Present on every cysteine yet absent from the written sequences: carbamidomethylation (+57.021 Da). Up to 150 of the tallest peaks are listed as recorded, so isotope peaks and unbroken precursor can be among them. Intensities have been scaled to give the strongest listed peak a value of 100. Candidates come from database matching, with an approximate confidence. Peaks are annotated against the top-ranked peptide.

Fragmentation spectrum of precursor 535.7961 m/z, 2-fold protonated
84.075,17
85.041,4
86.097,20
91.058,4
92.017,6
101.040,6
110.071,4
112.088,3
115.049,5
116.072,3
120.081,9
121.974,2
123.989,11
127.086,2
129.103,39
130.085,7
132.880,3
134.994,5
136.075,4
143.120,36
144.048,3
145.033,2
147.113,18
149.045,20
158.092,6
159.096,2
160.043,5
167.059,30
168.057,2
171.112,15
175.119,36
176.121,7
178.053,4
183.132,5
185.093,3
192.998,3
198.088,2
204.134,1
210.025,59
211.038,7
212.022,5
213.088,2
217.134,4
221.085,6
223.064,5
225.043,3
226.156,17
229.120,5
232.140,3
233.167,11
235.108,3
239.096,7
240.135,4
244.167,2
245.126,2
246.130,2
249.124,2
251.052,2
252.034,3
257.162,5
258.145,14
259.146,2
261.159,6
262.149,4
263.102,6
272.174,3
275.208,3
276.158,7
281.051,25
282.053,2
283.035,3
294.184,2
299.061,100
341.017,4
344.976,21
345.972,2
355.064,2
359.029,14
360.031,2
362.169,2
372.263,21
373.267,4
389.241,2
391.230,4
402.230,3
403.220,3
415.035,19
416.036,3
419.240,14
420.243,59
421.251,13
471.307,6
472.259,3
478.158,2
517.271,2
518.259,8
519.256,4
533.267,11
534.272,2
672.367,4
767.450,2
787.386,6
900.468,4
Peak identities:
147.113 y1
275.208 y2
372.263 y3
672.367 y6
787.386 y7
900.468 y8
171.112 b2
129.103 y1-H2O
130.085 y1-NH3
143.120 a2
86.097 imm(L/I)
373.267 y3 iso1
Best match: AVLDANDPKK
Est. probability: 0.90
Modifications: none
Formula: C46H79N13O16
Monoisotopic mass: 1069.5768 Da
Error: +0.8 ppm
Bond coverage: 6 of 9
Protein: Sterol-4-alpha-carboxylate 3-dehydrogenase, decarboxylating (Nsdhl, Q9R1J0)
Stretches of unproven order: A1-V2, A5-D7

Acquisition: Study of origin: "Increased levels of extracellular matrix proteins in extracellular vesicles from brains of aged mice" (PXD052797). Species sampled: Mus musculus. Sample conditions: strain: C57BL/6J; material: brain extracellular vesicles. Digestion was done with trypsin. What were the spectra measured on? Q Exactive HF.